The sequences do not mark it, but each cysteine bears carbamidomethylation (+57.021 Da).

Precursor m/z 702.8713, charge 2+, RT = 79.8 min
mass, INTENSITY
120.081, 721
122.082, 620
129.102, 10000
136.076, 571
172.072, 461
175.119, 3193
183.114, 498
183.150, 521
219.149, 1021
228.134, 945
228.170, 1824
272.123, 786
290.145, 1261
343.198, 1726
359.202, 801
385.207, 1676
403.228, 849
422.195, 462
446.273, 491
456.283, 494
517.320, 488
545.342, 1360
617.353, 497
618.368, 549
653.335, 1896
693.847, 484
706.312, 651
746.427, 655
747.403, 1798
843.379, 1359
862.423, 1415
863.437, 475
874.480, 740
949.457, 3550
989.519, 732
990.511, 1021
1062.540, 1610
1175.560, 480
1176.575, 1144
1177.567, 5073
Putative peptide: VKDLSDSDVASLR
P(correct): 0.99
Modified residues: none
Molecular formula: C58H101N17O23
Mass error: +1.7 ppm
Cleavages seen: 9 of 12
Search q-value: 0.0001
Neutral mass: 1403.728 Da
Order taken from the database: S7-D8, A10-L12
Ions assigned: y1 +R 175.12 | y4 +ASL 446.27 | y5 +V 545.34 | y7 +SD 747.40 | y8 +D 862.42 | y9 +S 949.46 | y10 +L 1062.54 | y11 +D 1177.57 | y12^2 +K 653.34 | b2 +VK 228.17 | b3 +D 343.20 | b4 +L 456.28 | b8-17 843.38 | b8-17^2 422.20

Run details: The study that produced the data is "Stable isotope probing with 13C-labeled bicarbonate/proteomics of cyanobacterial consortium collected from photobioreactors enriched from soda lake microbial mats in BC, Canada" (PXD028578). Stable isotope probing with 13C-bicarbonate combined with metaproteomics was used to follow carbon transfer from the cyanobacterium Candidatus Phormidium alkaliphilum to heterotrophic members of an alkaliphilic soda-lake consortium. Cultures from a stirred photobioreactor received 2% 13C bicarbonate under a 16:8 h light:dark cycle. Samples were taken initially and at the end of each day and night over two days. The sample: organism: cyanobacterial consortium (Candidatus Phormidium alkaliphilum with heterotrophic bacteria); material: cell pellet; treatment: 13C-bicarbonate (2% 13C); setting: stirred photobioreactor, 16:8 h light:dark. Cleavage enzyme: trypsin. Instrument and fragmentation method: Q Exactive, HCD.